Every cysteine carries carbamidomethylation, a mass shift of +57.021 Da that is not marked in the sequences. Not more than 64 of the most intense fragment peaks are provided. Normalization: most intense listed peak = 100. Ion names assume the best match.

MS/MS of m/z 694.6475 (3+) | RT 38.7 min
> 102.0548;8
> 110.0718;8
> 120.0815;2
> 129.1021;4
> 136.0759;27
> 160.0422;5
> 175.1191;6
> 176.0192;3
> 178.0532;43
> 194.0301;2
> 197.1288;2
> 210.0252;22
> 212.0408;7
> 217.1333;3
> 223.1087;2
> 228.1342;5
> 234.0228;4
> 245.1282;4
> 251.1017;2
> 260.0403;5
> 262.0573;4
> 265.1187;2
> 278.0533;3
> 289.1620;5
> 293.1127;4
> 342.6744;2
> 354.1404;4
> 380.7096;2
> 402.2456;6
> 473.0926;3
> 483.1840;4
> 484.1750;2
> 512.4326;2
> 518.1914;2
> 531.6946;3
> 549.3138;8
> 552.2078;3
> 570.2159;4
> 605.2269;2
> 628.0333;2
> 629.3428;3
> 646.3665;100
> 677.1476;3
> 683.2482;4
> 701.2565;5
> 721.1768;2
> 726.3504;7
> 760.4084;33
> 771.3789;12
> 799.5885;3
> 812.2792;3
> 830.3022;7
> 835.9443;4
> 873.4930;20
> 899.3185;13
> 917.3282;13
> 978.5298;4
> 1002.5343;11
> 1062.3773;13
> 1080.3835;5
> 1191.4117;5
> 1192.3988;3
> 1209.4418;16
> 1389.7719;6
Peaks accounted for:
mz,ion
175.1191,y1 +R
289.1620,y2 +N
402.2456,y3 +I
549.3138,y4 +F
646.3665,y5 +P
760.4084,y6 +N
380.7096,y6++
873.4930,y7 +L
1002.5343,y8 +E
354.1404,b3 +ESH
483.1840,b4 +E
570.2159,b5 +S
701.2565,b6 +M
830.3022,b7 +E
917.3282,b8 +S
1080.3835,b9 +Y
1209.4418,b10 +E
605.2269,b10++
629.3428,y5-NH3
552.2078,b5-H2O
683.2482,b6-H2O
899.3185,b8-H2O
1062.3773,b9-H2O
531.6946,b9-H2O++
102.0548,a1
217.1333,internal PF-CO
223.1087,internal SY-CO
228.1342,internal LN
245.1282,internal PF
251.1017,internal SY
265.1187,internal YE-CO
293.1127,internal YE
110.0718,imm H
120.0815,imm F
136.0759,imm Y
Proposed sequence: ESHESMESYELNPFINR
Conf.: very strong, 99%
Could also be: none in contention
Mods: none
Elemental formula: C89H132N24O32S
Precursor error: +2.2 ppm
Matched intensity: 68%
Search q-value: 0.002
From protein: Matrix Gla protein (MGP, P08493)
Organism: Homo sapiens
Residues the ladder does not order: E1-H3

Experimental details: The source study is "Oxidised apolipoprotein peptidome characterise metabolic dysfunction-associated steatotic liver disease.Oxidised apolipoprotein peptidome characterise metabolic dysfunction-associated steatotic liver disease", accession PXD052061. The biological material was derived from Homo sapiens. Recorded for this sample: material: serum. The peptides were measured without protease digestion. Instrument = Q Exactive.